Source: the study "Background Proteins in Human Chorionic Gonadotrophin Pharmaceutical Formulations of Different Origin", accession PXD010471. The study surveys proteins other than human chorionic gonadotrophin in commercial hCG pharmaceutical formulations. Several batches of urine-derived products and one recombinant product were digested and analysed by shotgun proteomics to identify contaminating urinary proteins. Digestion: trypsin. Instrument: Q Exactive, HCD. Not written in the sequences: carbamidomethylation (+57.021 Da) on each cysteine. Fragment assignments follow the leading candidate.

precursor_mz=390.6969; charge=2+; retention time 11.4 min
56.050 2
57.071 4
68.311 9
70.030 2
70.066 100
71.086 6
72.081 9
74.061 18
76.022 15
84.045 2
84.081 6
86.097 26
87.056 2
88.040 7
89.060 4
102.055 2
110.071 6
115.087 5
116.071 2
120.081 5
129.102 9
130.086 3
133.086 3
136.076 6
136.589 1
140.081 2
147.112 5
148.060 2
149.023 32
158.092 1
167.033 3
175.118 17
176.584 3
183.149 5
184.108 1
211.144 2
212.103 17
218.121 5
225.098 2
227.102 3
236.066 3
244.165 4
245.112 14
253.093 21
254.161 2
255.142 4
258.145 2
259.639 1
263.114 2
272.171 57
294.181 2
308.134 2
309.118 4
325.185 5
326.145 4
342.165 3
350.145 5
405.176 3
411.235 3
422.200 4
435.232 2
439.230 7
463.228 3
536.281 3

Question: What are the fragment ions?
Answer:
70.066: P immonium
84.045: E-H2O immonium
86.097: L/I immonium
87.056: a1
102.055: E immonium
148.060: y1
184.108: a2
212.103: b2
227.102: y2-H2O
245.112: y2
308.134: b3-H2O
309.118: b3-NH3
325.185: internal PNL
326.145: b3
342.165: y3
411.235: a4
422.200: b4-NH3
439.230: b4
536.281: b5

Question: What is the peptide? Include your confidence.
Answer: NPNLPPE
Confidence in the match: high, 95%

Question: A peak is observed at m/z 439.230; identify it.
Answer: m/z 439.230 is due to b4, that is, the first 4 residues (NPNL), charge 1+.

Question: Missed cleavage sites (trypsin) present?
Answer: It has none.

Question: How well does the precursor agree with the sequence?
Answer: The deviation from the calculated m/z of 390.6980 is -2.7 ppm.

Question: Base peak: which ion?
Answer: m/z 70.066, ion P immonium, the immonium ion of proline.